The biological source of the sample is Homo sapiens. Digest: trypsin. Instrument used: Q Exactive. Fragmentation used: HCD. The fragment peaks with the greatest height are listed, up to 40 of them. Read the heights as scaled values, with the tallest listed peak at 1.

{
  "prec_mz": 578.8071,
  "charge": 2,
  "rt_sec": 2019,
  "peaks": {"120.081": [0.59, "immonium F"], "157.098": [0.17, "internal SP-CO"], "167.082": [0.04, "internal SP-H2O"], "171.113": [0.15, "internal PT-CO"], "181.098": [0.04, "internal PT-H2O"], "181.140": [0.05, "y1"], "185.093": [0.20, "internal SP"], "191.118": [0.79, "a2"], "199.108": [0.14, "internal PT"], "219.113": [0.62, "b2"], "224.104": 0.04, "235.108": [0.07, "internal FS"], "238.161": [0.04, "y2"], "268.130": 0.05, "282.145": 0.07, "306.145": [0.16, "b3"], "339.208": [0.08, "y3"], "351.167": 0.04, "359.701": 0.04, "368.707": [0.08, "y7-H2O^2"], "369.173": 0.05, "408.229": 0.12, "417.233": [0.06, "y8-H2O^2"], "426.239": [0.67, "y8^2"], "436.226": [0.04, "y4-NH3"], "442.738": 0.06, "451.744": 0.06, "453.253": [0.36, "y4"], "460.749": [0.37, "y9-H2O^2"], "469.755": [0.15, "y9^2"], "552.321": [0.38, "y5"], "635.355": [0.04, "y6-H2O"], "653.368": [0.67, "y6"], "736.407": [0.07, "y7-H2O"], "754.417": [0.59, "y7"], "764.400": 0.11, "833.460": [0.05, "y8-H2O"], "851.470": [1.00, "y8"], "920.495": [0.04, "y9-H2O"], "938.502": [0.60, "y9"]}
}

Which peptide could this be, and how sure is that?
AFSPTTVNTGR[Label:13C(6)]
Confidence in the match: confident

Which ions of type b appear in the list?
b2 and b3.